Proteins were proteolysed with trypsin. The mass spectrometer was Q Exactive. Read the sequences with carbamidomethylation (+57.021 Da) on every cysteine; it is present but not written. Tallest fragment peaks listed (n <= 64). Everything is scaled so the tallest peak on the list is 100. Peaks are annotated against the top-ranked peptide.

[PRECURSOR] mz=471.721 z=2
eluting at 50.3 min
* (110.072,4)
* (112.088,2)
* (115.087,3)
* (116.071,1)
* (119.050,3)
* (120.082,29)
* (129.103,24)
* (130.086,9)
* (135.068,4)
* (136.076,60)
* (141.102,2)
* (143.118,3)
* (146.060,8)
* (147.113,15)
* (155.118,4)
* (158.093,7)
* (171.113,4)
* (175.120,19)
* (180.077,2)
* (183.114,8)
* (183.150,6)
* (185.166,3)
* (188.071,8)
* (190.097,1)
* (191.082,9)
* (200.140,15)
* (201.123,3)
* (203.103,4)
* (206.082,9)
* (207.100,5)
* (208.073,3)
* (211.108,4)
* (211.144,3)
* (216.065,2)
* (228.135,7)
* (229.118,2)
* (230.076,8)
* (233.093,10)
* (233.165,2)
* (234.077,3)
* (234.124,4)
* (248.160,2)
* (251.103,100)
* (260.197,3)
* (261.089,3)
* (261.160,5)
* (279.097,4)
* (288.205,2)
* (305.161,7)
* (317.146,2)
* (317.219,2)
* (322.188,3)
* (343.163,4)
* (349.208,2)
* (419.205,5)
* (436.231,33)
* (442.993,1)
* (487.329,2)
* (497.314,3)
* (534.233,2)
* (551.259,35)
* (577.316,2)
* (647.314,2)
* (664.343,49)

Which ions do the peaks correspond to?
mz,ion
175.120,y1 +R
322.188,y2 +F
436.231,y3 +N
551.259,y4 +D
664.343,y5 +L
279.097,b2 +DY
158.093,y1-NH3
305.161,y2-NH3
419.205,y3-NH3
534.233,y4-NH3
647.314,y5-NH3
261.089,b2-H2O
251.103,a2
201.123,int LD-CO
229.118,int LD
230.076,int DN
343.163,int LDN
112.088,immonium R-NH3
120.082,immonium F
136.076,immonium Y

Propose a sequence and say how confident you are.
DYLDNFR
Probability correct: 0.99

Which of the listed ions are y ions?
y1, y2, y3, y4 and y5.

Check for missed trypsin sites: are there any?
No site was missed.

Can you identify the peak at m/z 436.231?
The ion at m/z 436.231 is y3, corresponding to the last 3 residues (NFR), charge 1+.